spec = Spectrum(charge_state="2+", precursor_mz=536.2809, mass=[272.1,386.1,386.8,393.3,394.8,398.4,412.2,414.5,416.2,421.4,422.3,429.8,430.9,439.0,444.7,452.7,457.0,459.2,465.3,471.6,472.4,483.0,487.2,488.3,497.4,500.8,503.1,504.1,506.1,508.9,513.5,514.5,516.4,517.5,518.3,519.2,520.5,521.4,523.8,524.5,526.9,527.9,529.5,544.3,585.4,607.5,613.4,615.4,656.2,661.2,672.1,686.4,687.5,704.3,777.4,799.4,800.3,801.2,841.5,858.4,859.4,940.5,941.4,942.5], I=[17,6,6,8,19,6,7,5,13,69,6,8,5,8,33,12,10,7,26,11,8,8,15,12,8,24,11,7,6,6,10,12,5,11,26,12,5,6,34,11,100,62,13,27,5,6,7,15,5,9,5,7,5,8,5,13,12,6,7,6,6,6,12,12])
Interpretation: AAAGDAAGALQR
Match confidence: very strong
Mods: none; Share of listed intensity explained: 31%; Backbone bonds with an ion: 8 of 11; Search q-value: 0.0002; Source protein: Uncharacterized protein (CHLRE_12g493550v5, A0A2K3D1T8); Residues: 2076-2087; Species: Chlamydomonas reinhardtii; Neutral mass: 1070.547 Da
Annotated peaks:
mz,ion
386.1,b5
416.2,y3
429.8,y9++
439.0,b6-H2O
457.0,b6
465.3,y10++
487.2,y4
500.8,y11++
526.9,precursor-H2O++
544.3,y5
585.4,b8
615.4,y6
656.2,b9
686.4,y7
858.4,y9

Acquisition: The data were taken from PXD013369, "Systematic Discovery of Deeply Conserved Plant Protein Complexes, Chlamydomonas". Species sampled: Chlamydomonas reinhardtii. Experimental condition: run type: fraction series; strain: UTEX 2337 (cell wall-less); material: whole cells; extract: nuclear extract (CelLytic PN kit); method: size exclusion fractionation (BioSep-SEC-s4000), Orbitrap Fusion; fraction: 14. Digestion: trypsin. Fragment m/z values are accurate only to about 0.5.